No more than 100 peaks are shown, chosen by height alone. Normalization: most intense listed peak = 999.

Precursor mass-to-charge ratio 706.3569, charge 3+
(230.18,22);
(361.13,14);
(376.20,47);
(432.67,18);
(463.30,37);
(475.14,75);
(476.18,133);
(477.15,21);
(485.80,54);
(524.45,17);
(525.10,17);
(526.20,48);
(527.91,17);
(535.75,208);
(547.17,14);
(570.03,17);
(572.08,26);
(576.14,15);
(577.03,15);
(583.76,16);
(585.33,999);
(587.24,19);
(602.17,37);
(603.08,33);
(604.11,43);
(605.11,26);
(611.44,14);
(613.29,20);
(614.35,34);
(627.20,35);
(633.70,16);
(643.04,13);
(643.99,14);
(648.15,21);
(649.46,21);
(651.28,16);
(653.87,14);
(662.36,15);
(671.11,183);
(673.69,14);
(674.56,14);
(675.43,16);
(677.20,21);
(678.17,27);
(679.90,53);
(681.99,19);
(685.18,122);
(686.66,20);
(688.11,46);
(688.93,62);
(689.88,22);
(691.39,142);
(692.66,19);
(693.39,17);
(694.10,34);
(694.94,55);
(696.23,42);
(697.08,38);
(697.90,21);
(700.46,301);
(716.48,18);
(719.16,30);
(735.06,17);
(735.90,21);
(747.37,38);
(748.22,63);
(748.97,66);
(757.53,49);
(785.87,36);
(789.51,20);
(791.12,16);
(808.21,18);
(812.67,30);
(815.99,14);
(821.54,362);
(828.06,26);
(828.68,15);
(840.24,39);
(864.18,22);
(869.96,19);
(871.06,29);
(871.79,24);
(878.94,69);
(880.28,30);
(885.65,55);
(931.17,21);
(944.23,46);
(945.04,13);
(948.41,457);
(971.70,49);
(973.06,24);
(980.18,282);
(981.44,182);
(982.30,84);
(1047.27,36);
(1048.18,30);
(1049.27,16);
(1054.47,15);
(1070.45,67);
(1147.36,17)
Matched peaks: none made
Sequences that fit: not identified

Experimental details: The material is from Mus musculus. The enzyme used for digestion was trypsin. Fragmentation technique: CID. Fragment m/z values are accurate only to about 0.5.